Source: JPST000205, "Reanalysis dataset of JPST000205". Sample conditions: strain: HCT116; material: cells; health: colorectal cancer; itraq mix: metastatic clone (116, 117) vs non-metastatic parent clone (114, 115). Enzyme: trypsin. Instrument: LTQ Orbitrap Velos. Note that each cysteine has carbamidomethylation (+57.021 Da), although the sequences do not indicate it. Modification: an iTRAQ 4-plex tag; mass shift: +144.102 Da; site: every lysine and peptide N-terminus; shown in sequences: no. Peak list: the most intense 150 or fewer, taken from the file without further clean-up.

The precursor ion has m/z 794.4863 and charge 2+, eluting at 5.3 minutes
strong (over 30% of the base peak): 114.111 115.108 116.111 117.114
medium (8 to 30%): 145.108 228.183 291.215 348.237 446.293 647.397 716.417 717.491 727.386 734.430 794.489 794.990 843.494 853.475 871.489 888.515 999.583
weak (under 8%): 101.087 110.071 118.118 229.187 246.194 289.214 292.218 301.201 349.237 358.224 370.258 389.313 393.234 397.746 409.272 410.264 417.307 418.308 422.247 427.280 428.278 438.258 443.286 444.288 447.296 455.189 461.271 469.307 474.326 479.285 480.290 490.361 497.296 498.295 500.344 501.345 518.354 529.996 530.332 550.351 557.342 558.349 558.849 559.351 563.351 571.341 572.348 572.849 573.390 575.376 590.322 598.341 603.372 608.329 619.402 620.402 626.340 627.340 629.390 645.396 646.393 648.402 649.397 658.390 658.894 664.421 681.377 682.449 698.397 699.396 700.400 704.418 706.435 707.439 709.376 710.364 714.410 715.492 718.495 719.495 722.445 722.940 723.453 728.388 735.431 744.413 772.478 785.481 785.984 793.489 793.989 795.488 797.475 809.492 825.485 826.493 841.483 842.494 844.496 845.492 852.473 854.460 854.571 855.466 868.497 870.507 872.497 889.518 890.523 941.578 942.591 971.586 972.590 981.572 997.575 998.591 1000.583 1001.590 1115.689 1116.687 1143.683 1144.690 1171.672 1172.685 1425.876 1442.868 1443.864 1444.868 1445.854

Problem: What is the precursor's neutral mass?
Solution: The calculation (m/z − 1.00728) × 2 returns 1586.958 Da.

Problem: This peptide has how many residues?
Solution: 9 residues in total.

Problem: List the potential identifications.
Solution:
1. KTESHKPGK 99%

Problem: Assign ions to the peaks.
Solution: [(117.114, "tag reporter"), (114.111, "tag reporter"), (115.108, "tag reporter"), (116.111, "tag reporter"), (145.108, "whole tag"), (291.215, "y1"), (717.491, "y4"), (794.489, "parent^2"), (843.494, "a5"), (647.397, "b3"), (716.417, "b4-H2O"), (794.990, "parent^2 iso1"), (871.489, "b5"), (348.237, "y2"), (853.475, "b5-H2O"), (734.430, "b4"), (844.496, "a5 iso1"), (619.402, "a3"), (417.307, "b1"), (718.495, "y4 iso1"), (572.348, "b6^2"), (706.435, "a4"), (795.488, "parent^2 iso2"), (427.280, "y3-H2O"), (479.285, "int SHK-H2O"), (648.402, "b3 iso1"), (500.344, "b2-H2O"), (872.497, "b5 iso1"), (497.296, "int SHK"), (941.578, "y6"), (1143.683, "b6"), (518.354, "b2"), (292.218, "y1 iso1"), (572.849, "b6^2 iso1"), (626.340, "int ESHK"), (118.118, "tag reporter iso1"), (490.361, "a2"), (1171.672, "y8"), (785.481, "parent-H2O^2"), (629.390, "b3-H2O"), (854.460, "b5-NH3"), (1115.689, "a6"), (735.431, "b4 iso1"), (707.439, "a4 iso1"), (1144.690, "b6 iso1"), (620.402, "a3 iso1"), (942.591, "y6 iso1"), (855.466, "b5-NH3 iso1"), (785.984, "parent-H2O^2 iso1"), (1116.687, "a6 iso1"), (649.397, "b3 iso2"), (428.278, "y3-H2O iso1"), (498.295, "int SHK iso1"), (1172.685, "y8 iso1"), (110.071, "Imm-H"), (349.237, "y2 iso1"), (455.189, "int TESH"), (845.492, "a5 iso2"), (719.495, "y4 iso2"), (418.308, "b1 iso1"), (627.340, "int ESHK iso1"), (501.345, "b2-H2O iso1"), (389.313, "a1"), (480.290, "int SHK-H2O iso1")]

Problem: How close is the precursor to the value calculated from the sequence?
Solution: We calculate m/z 794.4868, so the error is -0.7 ppm.

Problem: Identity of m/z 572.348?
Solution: That peak, m/z 572.348, is b6^2: the first 6 residues (KTESHK), charge 2+.

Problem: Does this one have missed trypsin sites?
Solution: The number of missed sites is 1: after K1.